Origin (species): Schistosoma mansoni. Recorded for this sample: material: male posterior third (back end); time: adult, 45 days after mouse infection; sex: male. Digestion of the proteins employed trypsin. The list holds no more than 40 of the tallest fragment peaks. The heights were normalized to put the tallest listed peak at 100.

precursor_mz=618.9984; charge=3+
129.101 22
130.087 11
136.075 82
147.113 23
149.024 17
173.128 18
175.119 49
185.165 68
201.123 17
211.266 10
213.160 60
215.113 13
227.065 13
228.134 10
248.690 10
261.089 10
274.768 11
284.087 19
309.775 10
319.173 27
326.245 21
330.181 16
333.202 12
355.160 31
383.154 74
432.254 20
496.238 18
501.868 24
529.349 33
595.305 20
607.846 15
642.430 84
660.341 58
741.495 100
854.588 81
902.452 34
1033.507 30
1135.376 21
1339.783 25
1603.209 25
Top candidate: VLFSLVYMELNNLSGR
Conf.: probable, 90%
Modified residues: none
Molecular formula: C84H135N21O24S
Mass error: +1.3 ppm
Explained intensity: 35%
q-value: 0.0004
Protein match: Adenine phosphoribosyltransferase (G4VQJ4)
Order not fixed by the main ion series: V1-L2, F3-Y7, E9-L10, S14-G15
Labelled peaks: [(136.075, "immonium Y"), (175.119, "y(1)"), (185.165, "a(2)"), (213.160, "b(2)"), (215.113, "y(2)-NH3"), (319.173, "y(3)"), (432.254, "y(4)"), (660.341, "y(6)"), (902.452, "y(8)"), (1033.507, "y(9)")]